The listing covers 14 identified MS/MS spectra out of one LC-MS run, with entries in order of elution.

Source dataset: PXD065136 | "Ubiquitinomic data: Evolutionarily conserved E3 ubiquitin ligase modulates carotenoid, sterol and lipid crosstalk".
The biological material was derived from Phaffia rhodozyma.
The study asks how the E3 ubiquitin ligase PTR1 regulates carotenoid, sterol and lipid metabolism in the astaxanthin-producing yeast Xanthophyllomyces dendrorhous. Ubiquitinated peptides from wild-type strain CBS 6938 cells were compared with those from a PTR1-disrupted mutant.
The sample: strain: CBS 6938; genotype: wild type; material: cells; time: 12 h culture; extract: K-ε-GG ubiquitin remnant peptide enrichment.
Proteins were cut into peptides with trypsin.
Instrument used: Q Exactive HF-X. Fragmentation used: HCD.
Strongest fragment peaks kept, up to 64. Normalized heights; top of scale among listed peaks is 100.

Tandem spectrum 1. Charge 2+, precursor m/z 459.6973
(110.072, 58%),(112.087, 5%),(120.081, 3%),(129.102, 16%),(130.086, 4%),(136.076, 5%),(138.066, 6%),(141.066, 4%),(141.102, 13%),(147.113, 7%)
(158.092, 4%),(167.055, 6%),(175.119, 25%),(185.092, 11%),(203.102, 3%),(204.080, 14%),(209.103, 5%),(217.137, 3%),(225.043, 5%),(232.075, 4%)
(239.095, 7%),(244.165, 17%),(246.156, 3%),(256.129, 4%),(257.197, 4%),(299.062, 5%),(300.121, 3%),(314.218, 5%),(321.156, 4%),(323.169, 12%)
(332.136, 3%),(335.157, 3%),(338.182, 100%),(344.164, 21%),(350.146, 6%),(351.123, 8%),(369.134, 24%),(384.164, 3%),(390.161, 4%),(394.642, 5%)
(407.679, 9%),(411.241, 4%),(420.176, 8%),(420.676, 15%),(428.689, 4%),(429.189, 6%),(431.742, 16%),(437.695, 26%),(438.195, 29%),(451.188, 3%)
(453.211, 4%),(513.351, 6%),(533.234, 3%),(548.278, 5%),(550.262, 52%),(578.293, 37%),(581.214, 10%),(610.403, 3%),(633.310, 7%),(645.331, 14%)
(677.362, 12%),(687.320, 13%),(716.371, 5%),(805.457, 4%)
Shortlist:
* C[+57.0215]AHPDYR (firm)
Intensity explained: 50%
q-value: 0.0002
Source protein: Acetyl-CoA hydrolase (A0A0F7SFX9)
Observed mass: 917.380 Da
Fragment assignments:
m/z 110.072: imm. H
m/z 112.087: imm. R-17
m/z 136.076: imm. Y
m/z 158.092: y1-17
m/z 175.119: y1
m/z 204.080: a2
m/z 209.103: internal AH
m/z 232.075: b2
m/z 321.156: y2-17
m/z 335.157: y5-18^2
m/z 338.182: y2
m/z 344.164: y5^2
m/z 350.146: internal HPD
m/z 351.123: b3-18
m/z 369.134: b3
m/z 451.188: prec-17^2
m/z 453.211: y3
m/z 533.234: y4-17
m/z 550.262: y4
m/z 581.214: b5
m/z 687.320: y5

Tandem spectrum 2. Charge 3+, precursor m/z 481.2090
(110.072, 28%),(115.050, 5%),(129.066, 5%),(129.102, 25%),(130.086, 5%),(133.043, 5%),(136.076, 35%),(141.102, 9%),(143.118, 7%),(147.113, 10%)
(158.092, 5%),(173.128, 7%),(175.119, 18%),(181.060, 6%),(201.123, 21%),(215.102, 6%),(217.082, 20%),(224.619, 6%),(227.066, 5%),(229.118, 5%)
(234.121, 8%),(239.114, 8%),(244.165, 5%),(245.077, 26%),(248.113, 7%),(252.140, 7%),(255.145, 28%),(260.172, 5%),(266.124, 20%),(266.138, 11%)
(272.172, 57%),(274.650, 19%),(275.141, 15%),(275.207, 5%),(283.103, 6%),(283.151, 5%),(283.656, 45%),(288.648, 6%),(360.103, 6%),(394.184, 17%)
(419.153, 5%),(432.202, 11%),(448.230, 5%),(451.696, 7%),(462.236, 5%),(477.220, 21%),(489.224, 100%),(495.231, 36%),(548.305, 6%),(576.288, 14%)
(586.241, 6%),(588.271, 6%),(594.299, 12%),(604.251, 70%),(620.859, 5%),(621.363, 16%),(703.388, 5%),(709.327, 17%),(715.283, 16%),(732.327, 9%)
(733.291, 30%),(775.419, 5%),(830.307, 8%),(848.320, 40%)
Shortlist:
* GAHQTVDEDGC[+57.0215]PR (firm)
Intensity explained: 68%
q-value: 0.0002
Source protein: asparagine synthase (glutamine-hydrolyzing) (A0A0F7SJB0)
Observed mass: 1440.605 Da
Fragment assignments:
m/z 110.072: imm. H
m/z 129.066: b2
m/z 133.043: imm. C(cam)
m/z 158.092: y1-17
m/z 173.128: internal TV-28
m/z 175.119: y1
m/z 201.123: internal TV
m/z 215.102: internal VD
m/z 217.082: internal DE-28
m/z 227.066: internal DE-18
m/z 239.114: b5-18^2
m/z 245.077: internal DE
m/z 248.113: b3-18
m/z 255.145: y2-17
m/z 266.124: b3
m/z 272.172: y2
m/z 288.648: b6-18^2
m/z 360.103: internal DED
m/z 394.184: b4
m/z 432.202: y3
m/z 477.220: b5-18
m/z 489.224: y4
m/z 495.231: b5
m/z 576.288: b6-18
m/z 586.241: y5-18
m/z 594.299: b6
m/z 604.251: y5
m/z 709.327: b7
m/z 715.283: y6-18
m/z 733.291: y6
m/z 830.307: y7-18
m/z 848.320: y7

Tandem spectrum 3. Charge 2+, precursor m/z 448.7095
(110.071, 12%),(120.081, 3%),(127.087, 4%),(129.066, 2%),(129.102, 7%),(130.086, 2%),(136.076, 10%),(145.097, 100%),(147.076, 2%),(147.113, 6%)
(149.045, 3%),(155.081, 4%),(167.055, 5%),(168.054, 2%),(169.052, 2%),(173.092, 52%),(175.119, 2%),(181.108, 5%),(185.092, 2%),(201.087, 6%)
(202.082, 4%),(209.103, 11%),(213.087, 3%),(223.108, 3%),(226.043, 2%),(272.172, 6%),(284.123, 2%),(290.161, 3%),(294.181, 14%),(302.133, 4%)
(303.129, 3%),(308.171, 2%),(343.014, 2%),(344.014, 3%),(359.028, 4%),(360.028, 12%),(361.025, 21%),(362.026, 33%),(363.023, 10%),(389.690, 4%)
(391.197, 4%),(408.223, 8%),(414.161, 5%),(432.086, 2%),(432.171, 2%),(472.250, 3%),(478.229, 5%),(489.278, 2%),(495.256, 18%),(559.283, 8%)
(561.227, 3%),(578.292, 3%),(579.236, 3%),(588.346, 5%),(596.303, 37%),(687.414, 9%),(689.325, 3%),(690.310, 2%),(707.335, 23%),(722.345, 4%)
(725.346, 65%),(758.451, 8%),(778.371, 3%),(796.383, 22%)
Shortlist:
* SSYSAEPR (good)
Intensity explained: 6%
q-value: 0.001
Source protein: Dolichyl-diphosphooligosaccharide--protein glycosyltransferase subunit WBP1 (A0A0F7SIF1)
Observed mass: 895.404 Da
Fragment assignments:
m/z 136.076: imm. Y
m/z 147.076: a2
m/z 175.119: y1
m/z 272.172: y2
m/z 472.250: y4
m/z 559.283: y5
m/z 722.345: y6
Probable co-eluting peptide: TAETSNFK [z=2] - y1 147.113, b2 173.092, y2 294.181, b3 302.133, y3 408.223, y4 495.256, y5 596.303, y6 725.346, y7 796.383

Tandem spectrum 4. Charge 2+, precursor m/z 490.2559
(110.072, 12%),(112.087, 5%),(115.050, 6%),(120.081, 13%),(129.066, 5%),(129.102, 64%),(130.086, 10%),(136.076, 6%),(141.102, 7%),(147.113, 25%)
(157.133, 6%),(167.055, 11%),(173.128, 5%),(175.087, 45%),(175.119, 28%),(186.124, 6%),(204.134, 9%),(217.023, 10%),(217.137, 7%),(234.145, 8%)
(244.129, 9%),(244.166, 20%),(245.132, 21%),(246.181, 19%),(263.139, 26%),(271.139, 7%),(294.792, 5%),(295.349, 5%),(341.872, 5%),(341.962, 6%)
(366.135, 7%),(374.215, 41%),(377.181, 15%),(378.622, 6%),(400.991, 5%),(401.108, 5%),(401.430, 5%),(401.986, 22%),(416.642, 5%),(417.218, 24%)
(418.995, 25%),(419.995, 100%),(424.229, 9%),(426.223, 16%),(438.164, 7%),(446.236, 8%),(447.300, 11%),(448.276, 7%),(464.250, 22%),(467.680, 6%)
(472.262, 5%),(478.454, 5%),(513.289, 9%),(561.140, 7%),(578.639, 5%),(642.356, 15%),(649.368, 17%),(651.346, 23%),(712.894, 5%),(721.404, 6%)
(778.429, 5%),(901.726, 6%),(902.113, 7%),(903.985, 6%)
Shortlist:
* GGSGSSVTSLK (good)
Intensity explained: 15%
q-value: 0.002
Source protein: DNA replication checkpoint mediator, MRC1 domain (A0A0F7SM66)
Observed mass: 978.497 Da
Fragment assignments:
m/z 115.050: b2
m/z 129.102: y1-18
m/z 130.086: y1-17
m/z 147.113: y1
m/z 424.229: y9-18^2
m/z 448.276: y4
m/z 721.404: y7
m/z 778.429: y8

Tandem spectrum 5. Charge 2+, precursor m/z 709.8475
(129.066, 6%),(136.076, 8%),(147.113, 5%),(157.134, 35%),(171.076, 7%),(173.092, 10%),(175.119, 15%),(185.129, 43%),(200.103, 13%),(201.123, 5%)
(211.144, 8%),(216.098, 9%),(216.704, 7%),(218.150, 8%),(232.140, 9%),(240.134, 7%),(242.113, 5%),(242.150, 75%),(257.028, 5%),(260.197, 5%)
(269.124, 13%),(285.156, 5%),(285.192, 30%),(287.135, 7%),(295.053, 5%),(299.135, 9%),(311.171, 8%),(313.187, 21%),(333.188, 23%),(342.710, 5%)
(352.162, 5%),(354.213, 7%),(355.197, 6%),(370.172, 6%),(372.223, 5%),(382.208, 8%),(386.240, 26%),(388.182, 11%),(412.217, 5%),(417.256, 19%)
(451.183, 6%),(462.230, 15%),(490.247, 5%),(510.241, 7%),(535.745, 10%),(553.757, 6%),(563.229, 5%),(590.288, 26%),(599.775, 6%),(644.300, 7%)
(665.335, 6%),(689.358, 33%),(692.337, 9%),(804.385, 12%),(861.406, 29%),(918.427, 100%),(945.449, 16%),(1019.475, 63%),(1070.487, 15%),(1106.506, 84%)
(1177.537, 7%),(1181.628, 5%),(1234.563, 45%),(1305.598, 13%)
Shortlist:
* IAGASTGGDVQETGR (firm)
Intensity explained: 72%
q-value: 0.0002
Source protein: ATP synthase subunit alpha (A0A0F7SX45)
Observed mass: 1417.680 Da
Fragment assignments:
m/z 129.066: internal AG
m/z 157.134: a2
m/z 175.119: y1
m/z 185.129: b2
m/z 200.103: internal AGA
m/z 216.098: internal GAS
m/z 232.140: y2
m/z 242.150: b3
m/z 285.192: a4
m/z 287.135: internal AGAS
m/z 313.187: b4
m/z 333.188: y3
m/z 382.208: b5-18
m/z 462.230: y4
m/z 510.241: y10^2
m/z 553.757: y11^2
m/z 590.288: y5
m/z 644.300: y14-18^2
m/z 689.358: y6
m/z 804.385: y7
m/z 861.406: y8
m/z 918.427: y9
m/z 1019.475: y10
m/z 1106.506: y11
m/z 1177.537: y12
m/z 1234.563: y13
m/z 1305.598: y14

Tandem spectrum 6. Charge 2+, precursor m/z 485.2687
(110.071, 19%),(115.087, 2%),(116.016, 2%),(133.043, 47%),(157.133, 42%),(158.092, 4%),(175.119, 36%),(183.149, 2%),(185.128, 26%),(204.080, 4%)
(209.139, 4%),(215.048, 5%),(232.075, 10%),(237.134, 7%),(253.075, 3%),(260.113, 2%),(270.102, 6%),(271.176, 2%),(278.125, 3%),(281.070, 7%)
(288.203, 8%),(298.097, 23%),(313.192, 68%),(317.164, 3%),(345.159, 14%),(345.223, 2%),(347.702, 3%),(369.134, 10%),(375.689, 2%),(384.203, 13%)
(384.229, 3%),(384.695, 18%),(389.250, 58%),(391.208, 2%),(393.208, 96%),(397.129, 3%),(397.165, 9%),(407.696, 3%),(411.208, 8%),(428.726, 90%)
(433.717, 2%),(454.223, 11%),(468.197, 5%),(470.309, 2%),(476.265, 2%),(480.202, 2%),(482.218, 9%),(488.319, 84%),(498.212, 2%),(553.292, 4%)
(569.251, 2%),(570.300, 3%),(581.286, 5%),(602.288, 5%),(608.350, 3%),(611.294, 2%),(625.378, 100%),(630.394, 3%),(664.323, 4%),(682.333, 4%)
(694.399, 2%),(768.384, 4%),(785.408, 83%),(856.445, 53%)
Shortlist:
* IAC[+57.0215]HVTIR (firm)
Intensity explained: 93%
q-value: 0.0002
Source protein: 60s ribosomal protein l11 (A0A0F7SPJ2)
Observed mass: 968.523 Da
Fragment assignments:
m/z 110.071: imm. H
m/z 133.043: imm. C(cam)
m/z 157.133: a2
m/z 158.092: y1-17
m/z 175.119: y1
m/z 185.128: b2
m/z 204.080: internal AC[+57.0215]-28
m/z 209.139: internal HV-28
m/z 232.075: internal AC[+57.0215]
m/z 237.134: internal HV
m/z 270.102: internal C[+57.0215]H-28
m/z 271.176: y2-17
m/z 288.203: y2
m/z 298.097: internal C[+57.0215]H
m/z 313.192: y5^2
m/z 317.164: a3
m/z 345.159: b3
m/z 369.134: internal AC[+57.0215]H
m/z 384.203: y6-18^2
m/z 384.695: y6-17^2
m/z 389.250: y3
m/z 393.208: y6^2
m/z 397.165: internal C[+57.0215]HV
m/z 428.726: y7^2
m/z 454.223: a4
m/z 470.309: y4-18
m/z 476.265: prec-18^2
m/z 482.218: b4
m/z 488.319: y4
m/z 498.212: internal C[+57.0215]HVT
m/z 553.292: a5
m/z 581.286: b5
m/z 608.350: y5-17
m/z 625.378: y5
m/z 664.323: b6-18
m/z 682.333: b6
m/z 768.384: y6-17
m/z 785.408: y6
m/z 856.445: y7

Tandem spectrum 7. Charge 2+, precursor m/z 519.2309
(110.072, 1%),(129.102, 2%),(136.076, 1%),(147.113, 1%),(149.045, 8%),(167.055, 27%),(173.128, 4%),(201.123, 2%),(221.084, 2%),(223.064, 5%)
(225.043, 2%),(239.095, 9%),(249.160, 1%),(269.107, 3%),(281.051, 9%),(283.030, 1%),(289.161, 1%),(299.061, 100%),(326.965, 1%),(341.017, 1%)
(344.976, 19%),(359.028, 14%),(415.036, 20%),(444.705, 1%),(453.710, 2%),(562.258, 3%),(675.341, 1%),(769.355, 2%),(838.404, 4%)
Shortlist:
* MHTNFMEK (good)
Intensity explained: 5%
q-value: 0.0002
Source protein: Acetyl-CoA hydrolase (A0A0F7SFX9)
Observed mass: 1036.447 Da
Fragment assignments:
m/z 110.072: imm. H
m/z 129.102: y1-18
m/z 147.113: y1
m/z 269.107: b2
m/z 444.705: y7-18^2
m/z 453.710: y7^2
m/z 769.355: y6
Probable co-eluting peptide: TVYIASDGGR [z=2] - b2 201.123, y3 289.161, y6 562.258, y7 675.341, y8 838.404

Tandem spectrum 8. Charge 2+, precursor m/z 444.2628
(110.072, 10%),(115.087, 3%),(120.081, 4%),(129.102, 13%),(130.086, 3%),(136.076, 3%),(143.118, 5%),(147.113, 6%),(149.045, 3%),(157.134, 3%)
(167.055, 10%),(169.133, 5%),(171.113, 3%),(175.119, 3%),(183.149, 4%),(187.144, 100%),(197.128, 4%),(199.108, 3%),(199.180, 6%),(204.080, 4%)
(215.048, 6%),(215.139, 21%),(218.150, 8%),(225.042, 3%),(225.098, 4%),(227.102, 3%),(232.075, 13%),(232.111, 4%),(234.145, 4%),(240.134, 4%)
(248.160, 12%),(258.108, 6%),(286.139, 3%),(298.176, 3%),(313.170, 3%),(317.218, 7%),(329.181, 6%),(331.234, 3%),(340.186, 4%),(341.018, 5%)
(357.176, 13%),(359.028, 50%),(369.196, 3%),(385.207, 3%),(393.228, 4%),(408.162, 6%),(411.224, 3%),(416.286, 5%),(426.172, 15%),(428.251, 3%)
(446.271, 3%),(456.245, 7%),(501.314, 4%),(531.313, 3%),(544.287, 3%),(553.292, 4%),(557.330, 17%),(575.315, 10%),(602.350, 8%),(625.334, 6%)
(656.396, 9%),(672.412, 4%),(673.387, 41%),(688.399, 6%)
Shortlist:
* TLAADVVAK (firm)
Intensity explained: 45%
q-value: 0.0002
Source protein: Transketolase (A0A0F7SRS6)
Observed mass: 886.511 Da
Fragment assignments:
m/z 129.102: y1-18
m/z 130.086: y1-17
m/z 147.113: y1
m/z 187.144: a2
m/z 197.128: b2-18
m/z 215.139: b2
m/z 218.150: y2
m/z 258.108: internal AAD
m/z 286.139: internal ADV
m/z 317.218: y3
m/z 357.176: internal AADV
m/z 385.207: internal ADVV
m/z 416.286: y4
m/z 531.313: y5
m/z 553.292: b6-18
m/z 602.350: y6
m/z 673.387: y7

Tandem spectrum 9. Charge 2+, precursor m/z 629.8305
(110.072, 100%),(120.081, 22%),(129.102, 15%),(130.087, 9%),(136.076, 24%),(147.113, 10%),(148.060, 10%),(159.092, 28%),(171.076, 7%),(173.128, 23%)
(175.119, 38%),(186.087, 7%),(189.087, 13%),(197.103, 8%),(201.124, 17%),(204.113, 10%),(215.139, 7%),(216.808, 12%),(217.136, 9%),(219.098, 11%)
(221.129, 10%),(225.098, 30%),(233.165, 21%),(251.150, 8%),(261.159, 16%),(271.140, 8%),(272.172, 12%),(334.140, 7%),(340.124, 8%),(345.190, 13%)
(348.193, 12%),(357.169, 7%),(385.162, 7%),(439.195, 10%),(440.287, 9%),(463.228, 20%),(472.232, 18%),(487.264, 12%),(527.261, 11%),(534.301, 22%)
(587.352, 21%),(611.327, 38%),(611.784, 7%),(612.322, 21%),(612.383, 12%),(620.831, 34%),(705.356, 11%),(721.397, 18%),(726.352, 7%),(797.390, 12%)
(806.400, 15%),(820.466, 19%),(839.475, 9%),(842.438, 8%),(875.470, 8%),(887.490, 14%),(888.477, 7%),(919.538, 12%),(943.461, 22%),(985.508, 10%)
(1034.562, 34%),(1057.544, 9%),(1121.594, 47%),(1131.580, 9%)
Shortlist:
* HSDVVYNLVGR (firm)
Intensity explained: 36%
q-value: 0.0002
Source protein: NADH:ubiquinone oxidoreductase, NDUFA9/39kDa subunit (A0A0F7SUH9)
Observed mass: 1257.646 Da
Fragment assignments:
m/z 110.072: imm. H
m/z 136.076: imm. Y
m/z 175.119: y1
m/z 197.103: a2
m/z 225.098: b2
m/z 340.124: b3
m/z 439.195: b4
m/z 620.831: prec-18^2
m/z 721.397: y6
m/z 820.466: y7
m/z 919.538: y8
m/z 1034.562: y9
m/z 1121.594: y10

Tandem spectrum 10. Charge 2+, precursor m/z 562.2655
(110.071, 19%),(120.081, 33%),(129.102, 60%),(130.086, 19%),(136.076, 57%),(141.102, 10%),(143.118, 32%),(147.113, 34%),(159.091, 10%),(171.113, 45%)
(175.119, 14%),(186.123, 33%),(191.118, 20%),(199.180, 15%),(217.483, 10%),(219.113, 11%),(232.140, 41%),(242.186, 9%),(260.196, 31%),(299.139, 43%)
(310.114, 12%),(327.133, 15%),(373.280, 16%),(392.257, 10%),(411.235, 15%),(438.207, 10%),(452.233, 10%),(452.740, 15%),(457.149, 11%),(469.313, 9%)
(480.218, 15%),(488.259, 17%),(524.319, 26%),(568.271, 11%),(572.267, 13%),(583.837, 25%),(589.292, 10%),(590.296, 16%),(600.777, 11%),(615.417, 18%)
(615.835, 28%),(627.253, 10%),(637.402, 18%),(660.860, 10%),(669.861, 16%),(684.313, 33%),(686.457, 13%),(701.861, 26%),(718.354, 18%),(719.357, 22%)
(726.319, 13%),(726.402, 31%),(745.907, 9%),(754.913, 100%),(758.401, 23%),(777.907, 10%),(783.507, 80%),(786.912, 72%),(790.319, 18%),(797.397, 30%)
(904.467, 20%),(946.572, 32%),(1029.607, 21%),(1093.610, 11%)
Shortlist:
* YYIGSAMYR (good)
Intensity explained: 13%
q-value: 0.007
Source protein: RNA export factor NXT1 (A0A0F7SHL6)
Observed mass: 1122.516 Da
Fragment assignments:
m/z 136.076: imm. Y
m/z 175.119: y1
m/z 299.139: a2
m/z 327.133: b2
m/z 684.313: y6
m/z 797.397: y7

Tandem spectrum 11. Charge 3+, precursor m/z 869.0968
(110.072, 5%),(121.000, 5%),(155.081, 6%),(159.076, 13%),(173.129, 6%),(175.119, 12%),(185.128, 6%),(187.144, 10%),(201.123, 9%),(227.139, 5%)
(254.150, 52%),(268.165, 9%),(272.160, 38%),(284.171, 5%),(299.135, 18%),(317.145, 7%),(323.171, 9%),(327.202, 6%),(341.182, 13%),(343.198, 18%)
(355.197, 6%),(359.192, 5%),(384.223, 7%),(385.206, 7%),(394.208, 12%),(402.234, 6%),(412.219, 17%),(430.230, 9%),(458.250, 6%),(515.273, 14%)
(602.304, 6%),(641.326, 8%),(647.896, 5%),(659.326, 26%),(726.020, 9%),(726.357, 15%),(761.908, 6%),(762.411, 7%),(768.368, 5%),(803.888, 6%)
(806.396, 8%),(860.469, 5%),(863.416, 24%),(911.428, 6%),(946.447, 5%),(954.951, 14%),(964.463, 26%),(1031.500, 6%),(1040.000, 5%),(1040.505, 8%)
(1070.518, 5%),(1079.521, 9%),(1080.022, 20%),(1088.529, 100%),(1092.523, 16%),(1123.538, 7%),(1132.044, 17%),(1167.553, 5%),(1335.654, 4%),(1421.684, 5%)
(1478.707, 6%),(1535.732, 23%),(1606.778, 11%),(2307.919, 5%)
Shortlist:
* ASIASPGLSTNAGGSK[+114.0429]QTGFGSGPWR (firm)
Intensity explained: 79%
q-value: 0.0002
Source protein: Predicted membrane protein (A0A0F7SMK0)
Observed mass: 2604.269 Da
Fragment assignments:
m/z 155.081: internal PG
m/z 159.076: b2
m/z 173.129: internal SI-28
m/z 175.119: y1
m/z 185.128: internal IA
m/z 201.123: internal SI
m/z 254.150: b3-18
m/z 268.165: internal PGL
m/z 272.160: b3
m/z 299.135: internal GSGP
m/z 343.198: b4
m/z 355.197: internal SPGL
m/z 359.192: internal SIAS
m/z 402.234: a5
m/z 412.219: b5-18
m/z 430.230: b5
m/z 458.250: y3
m/z 515.273: y4
m/z 602.304: y5
m/z 659.326: y6
m/z 768.368: y14^2
m/z 803.888: y15^2
m/z 806.396: y7
m/z 863.416: y8
m/z 911.428: y17^2
m/z 946.447: y9-18
m/z 954.951: y18^2
m/z 964.463: y9
m/z 1031.500: y20-17^2
m/z 1040.000: y20^2
m/z 1040.505: y20^2 isotope
m/z 1079.521: y21-18^2
m/z 1080.022: y21-17^2
m/z 1088.529: y21^2
m/z 1092.523: y10
m/z 1123.538: y22-17^2
m/z 1132.044: y22^2
m/z 1167.553: y23^2
m/z 1421.684: y12
m/z 1478.707: y13
m/z 1535.732: y14
m/z 1606.778: y15

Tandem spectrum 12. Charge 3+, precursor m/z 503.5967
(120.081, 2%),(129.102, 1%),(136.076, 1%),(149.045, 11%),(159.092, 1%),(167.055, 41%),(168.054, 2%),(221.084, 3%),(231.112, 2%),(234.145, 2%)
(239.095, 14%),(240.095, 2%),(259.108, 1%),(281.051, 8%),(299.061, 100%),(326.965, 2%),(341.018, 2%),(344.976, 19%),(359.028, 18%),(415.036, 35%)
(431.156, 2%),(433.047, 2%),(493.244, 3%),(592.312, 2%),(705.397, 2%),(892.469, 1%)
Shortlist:
* EFDGLK[+114.0429]LVC[+57.0215]VSK (good)
Intensity explained: 5%
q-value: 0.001
Source protein: Heat shock protein 90 (A0A0F7SUB3)
Observed mass: 1507.768 Da
Fragment assignments:
m/z 120.081: imm. F
m/z 129.102: y1-18
m/z 234.145: y2
m/z 259.108: b2-18
m/z 431.156: b4-18
m/z 493.244: y4
m/z 592.312: y5
m/z 705.397: y6

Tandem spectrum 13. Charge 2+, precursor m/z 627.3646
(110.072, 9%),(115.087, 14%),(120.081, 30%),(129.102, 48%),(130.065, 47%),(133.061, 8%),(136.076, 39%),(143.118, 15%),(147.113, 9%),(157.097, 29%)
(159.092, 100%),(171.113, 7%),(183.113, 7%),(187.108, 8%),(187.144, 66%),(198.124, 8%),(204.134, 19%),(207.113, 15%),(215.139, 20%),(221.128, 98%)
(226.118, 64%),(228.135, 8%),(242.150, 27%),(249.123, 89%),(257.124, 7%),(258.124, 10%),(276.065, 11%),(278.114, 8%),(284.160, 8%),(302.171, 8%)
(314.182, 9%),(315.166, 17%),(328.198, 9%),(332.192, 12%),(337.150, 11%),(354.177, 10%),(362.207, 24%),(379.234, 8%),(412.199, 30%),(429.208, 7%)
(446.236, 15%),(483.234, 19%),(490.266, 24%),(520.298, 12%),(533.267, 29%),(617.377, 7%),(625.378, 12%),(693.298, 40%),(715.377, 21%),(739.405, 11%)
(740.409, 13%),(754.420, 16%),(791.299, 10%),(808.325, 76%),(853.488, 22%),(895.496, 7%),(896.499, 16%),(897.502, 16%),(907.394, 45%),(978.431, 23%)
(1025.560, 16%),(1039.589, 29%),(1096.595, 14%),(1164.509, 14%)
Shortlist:
* TLSVVEHLISR (good)
Intensity explained: 14%
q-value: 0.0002
Source protein: Prefoldin subunit 3 (A0A0F7ST47)
Observed mass: 1252.715 Da
Fragment assignments:
m/z 110.072: imm. H
m/z 187.144: a2
m/z 215.139: b2
m/z 284.160: b3-18
m/z 302.171: b3
m/z 520.298: y9^2
m/z 625.378: y5
m/z 754.420: y6
m/z 853.488: y7
m/z 1039.589: y9

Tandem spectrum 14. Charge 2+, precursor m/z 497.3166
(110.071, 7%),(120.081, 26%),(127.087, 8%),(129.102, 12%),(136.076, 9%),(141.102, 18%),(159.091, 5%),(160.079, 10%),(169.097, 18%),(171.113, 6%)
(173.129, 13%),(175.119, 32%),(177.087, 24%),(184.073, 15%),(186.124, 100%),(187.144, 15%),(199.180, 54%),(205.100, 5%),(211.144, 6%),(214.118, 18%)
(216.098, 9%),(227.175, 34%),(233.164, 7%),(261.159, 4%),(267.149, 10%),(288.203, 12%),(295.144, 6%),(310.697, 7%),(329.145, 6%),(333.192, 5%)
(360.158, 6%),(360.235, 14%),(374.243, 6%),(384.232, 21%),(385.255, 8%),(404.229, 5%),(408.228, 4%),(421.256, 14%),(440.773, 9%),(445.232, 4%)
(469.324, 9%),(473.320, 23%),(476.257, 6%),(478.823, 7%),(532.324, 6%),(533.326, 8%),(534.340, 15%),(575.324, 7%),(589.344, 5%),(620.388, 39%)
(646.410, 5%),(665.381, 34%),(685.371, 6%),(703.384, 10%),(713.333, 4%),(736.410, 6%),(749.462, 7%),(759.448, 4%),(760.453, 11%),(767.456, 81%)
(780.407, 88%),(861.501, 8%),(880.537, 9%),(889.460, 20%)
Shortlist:
* LLFFIGKR (firm)
Intensity explained: 36%
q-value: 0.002
Source protein: Fatty acid synthase complex subunit beta (A0A0F7SU12)
Observed mass: 992.619 Da
Fragment assignments:
m/z 120.081: imm. F
m/z 175.119: y1
m/z 199.180: a2
m/z 227.175: b2
m/z 310.697: y5^2
m/z 360.235: y3
m/z 374.243: b3
m/z 384.232: y6^2
m/z 408.228: internal LFF
m/z 440.773: y7^2
m/z 473.320: y4
m/z 620.388: y5
m/z 767.456: y6
m/z 880.537: y7
Probable co-eluting peptide: NVDMLFVR [z=2] - b2 214.118, b3 329.145, y3 421.256, y4 534.340, y5 665.381, y6 780.407